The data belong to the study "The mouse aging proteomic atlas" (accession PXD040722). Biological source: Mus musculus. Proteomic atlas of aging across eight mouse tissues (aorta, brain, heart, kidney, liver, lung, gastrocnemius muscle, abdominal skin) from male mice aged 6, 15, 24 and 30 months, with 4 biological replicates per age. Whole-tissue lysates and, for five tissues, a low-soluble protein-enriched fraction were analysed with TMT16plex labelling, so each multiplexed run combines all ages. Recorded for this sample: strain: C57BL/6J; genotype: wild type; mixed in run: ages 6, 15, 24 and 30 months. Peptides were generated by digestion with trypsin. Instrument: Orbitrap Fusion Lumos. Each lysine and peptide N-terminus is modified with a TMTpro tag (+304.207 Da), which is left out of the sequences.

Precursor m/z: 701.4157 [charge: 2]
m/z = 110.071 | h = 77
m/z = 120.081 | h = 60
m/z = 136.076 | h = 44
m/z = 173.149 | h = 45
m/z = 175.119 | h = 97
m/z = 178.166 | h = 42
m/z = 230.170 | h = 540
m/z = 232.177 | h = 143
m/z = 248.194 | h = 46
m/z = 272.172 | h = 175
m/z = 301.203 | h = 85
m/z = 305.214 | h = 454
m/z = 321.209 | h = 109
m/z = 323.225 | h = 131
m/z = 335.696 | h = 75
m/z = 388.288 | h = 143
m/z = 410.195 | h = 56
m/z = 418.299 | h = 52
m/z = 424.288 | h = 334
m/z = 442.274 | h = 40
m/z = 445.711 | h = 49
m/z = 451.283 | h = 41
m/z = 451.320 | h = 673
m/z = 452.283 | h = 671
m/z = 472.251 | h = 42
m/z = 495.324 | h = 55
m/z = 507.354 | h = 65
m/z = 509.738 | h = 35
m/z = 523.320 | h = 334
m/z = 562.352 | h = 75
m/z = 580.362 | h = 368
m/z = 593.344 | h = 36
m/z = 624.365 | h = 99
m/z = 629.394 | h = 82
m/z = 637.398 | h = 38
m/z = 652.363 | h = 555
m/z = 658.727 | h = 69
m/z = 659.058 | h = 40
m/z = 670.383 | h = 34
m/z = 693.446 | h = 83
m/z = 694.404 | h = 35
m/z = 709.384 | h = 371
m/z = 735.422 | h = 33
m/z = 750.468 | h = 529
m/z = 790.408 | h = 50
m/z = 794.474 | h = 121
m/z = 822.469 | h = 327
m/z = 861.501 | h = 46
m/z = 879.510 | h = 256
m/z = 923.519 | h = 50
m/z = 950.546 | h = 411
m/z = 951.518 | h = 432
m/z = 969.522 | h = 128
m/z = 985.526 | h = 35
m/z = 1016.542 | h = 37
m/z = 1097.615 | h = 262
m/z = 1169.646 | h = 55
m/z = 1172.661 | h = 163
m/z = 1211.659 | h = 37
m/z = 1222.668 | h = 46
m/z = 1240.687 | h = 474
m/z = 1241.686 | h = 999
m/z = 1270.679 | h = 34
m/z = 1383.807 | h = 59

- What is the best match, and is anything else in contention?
  FAEGLEK
Match confidence: 0.99

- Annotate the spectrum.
  Imm-F = 120.081, cleaved tag = 305.214, a1 = 424.288, y1 = 451.320, b1 = 452.283, a2 = 495.324, b2 = 523.320, y2-H2O = 562.352, y2 = 580.362, a3 = 624.365, b3 = 652.363, y3 = 693.446, b4 = 709.384, y4 = 750.468, a5 = 794.474, b5 = 822.469, y5-H2O = 861.501, y5 = 879.510, a6 = 923.519, y6 = 950.546, b6 = 951.518

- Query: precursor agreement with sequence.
  By calculation the m/z is 701.4153, which means an error of +0.6 ppm.

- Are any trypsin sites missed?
  Zero.

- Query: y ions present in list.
  y1, y2, y3, y4, y5 and y6.